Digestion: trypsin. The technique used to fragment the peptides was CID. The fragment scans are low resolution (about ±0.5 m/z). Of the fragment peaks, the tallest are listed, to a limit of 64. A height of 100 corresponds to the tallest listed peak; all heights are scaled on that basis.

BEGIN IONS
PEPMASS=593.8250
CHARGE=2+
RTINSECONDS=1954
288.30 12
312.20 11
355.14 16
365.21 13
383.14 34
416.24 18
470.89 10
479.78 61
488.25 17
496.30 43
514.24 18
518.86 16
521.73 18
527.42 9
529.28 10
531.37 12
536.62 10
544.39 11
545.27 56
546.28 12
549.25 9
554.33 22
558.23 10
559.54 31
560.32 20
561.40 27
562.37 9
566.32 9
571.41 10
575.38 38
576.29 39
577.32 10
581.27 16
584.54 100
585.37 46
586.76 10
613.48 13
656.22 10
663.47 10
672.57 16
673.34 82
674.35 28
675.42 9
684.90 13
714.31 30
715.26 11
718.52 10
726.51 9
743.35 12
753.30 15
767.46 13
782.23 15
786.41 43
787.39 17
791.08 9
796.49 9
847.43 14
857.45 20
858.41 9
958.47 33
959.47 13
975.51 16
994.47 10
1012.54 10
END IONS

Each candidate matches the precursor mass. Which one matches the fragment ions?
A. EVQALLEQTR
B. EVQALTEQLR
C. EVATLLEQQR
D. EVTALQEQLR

EVTALQEQLR (D). Per candidate, the matched b and y ions number 5 for A, 7 for B, 8 for C and 11 for D.

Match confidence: confident
Assigned peaks:
* 288.30 = y2
* 312.20 = b3-H2O
* 383.14 = b4-H2O
* 416.24 = y3
* 479.78 = y8(2+)
* 514.24 = b5
* 529.28 = y9(2+)
* 545.27 = y4
* 546.28 = y4 13C
* 584.54 = precursor-H2O(2+)
* 673.34 = y5
* 674.35 = y5 13C
* 753.30 = b7-H2O
* 786.41 = y6
* 787.39 = y6 13C
* 857.45 = y7
* 858.41 = y7 13C
* 958.47 = y8
* 959.47 = y8 13C
* 994.47 = b9-H2O
* 1012.54 = b9